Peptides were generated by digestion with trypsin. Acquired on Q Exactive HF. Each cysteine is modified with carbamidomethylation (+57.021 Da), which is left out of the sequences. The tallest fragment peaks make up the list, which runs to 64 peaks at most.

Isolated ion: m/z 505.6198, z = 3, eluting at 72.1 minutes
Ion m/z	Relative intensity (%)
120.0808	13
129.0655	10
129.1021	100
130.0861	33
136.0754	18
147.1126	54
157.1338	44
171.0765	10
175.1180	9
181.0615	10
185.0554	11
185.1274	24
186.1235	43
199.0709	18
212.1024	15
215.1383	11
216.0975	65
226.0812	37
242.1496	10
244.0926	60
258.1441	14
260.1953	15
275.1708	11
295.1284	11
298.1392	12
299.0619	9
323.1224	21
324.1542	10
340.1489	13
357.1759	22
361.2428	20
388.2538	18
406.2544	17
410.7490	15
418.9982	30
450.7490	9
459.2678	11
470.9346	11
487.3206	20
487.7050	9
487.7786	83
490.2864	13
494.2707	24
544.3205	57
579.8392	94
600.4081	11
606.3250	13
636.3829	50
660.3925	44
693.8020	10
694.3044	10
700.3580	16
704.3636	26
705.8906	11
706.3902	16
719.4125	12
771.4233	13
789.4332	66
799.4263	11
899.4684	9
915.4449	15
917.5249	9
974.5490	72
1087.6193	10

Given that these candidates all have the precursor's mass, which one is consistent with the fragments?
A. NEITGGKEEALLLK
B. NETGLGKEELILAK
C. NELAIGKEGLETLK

C, i.e. NELAIGKEGLETLK. b and y ions matched to peaks: 7 for A, 4 for B and 15 for C.

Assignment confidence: 99%
Fragment matches: y1-H2O = 129.1021, y1-NH3 = 130.0861, y1 = 147.1126, internal LA-CO = 157.1338, internal LA = 185.1274, internal GK = 186.1235, internal TL = 215.1383, a2 = 216.0975, b2-H2O = 226.0812, internal AIG = 242.1496, b2 = 244.0926, internal KE = 258.1441, y2 = 260.1953, b3-NH3 = 340.1489, b3 = 357.1759, y3 = 361.2428, y8(2+) = 459.2678, y9(2+) = 487.7786, y4 = 490.2864, y10(2+) = 544.3205, y11(2+) = 579.8392, y12(2+) = 636.3829, y6 = 660.3925, y7-H2O = 771.4233, y7 = 789.4332, y8 = 917.5249, y9 = 974.5490
Likely interfering peptide: KTANIGDVIVCTVK/3 at m/z 506.62, with y5 = 606.3250, b7 = 700.3580, y6 = 719.4125, b8 = 799.4263